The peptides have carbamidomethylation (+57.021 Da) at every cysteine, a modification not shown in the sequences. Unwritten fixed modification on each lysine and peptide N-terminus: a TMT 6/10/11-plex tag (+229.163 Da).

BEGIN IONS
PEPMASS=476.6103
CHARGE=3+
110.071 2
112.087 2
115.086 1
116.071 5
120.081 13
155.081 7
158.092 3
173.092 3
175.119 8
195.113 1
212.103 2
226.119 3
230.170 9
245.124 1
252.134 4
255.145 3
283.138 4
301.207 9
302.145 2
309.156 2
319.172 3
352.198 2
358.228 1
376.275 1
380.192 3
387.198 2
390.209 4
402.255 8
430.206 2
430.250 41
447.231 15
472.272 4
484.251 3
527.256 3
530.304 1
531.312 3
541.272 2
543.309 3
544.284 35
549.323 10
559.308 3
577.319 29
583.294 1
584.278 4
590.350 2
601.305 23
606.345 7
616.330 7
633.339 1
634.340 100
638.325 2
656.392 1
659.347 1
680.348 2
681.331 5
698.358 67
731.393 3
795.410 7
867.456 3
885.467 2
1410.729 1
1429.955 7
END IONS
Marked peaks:
y(1) +R 175.12
y(4) +QQV 530.30
y(5) +E 659.35
b(1) +Q 358.23
b(2) +N 472.27
b(3) +A 543.31
b(4) +L 656.39
y(1)-NH3 158.09
Imm-R-NH3 112.09
intact tag 230.17
Putative IDs:
* QNALLEQQVR (probable)
Modifications: only the fixed ones | Formula: C58[13C]4H107N18[15N]O19 | Precursor error: -0.3 ppm | Intensity explained: 7% | Source protein: Protein max (MAX, P61244) | Position in protein: 91-100 | Protein's organism: Homo sapiens

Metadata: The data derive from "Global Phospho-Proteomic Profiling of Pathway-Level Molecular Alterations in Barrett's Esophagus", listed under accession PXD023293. Sample species: Homo sapiens. The sample: material: esophageal biopsy; multiplexed: Barrett's esophagus, paired adjacent normal and non-Barrett's control biopsies. The digestion used trypsin. The experiment used Q Exactive HF-X as its mass spectrometer. Fragment peaks have been charge-reduced to 1+ wherever their charge could be determined.